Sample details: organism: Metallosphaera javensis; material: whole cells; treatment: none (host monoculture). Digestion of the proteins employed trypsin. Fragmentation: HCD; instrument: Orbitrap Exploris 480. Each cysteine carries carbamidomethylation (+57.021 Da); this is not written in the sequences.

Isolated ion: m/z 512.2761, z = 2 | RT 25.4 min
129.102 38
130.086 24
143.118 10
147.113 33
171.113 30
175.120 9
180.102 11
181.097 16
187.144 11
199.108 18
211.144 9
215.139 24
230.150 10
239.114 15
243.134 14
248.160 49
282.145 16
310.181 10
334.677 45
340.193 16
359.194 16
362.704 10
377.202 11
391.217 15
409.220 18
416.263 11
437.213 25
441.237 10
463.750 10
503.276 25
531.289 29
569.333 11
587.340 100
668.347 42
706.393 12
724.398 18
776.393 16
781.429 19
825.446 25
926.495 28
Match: PTTHPIETK
P(correct): 99%
Elemental formula: C45H74N12O15 | Share of listed intensity explained: 73% | Bond coverage: 7 of 8 | Neutral mass: 1022.538 Da
Fragment annotation: y1 147.113, y2 248.160, y3 377.202, y5 587.340, y6 724.398, y6++ 362.704, y7 825.446, y8 926.495, y8++ 463.750, b2 199.108, b4 437.213, b7 776.393, y1-H2O 129.102, y1-NH3 130.086, y2-H2O 230.150, y3-H2O 359.194, y5-H2O 569.333, y6-H2O 706.393, b2-H2O 181.097, b3-H2O 282.145, a2 171.113, a4 409.220, parent-H2O++ 503.276, int PI 211.144, int IE-CO 215.139, int TH 239.114, int IE 243.134, int PIET 441.237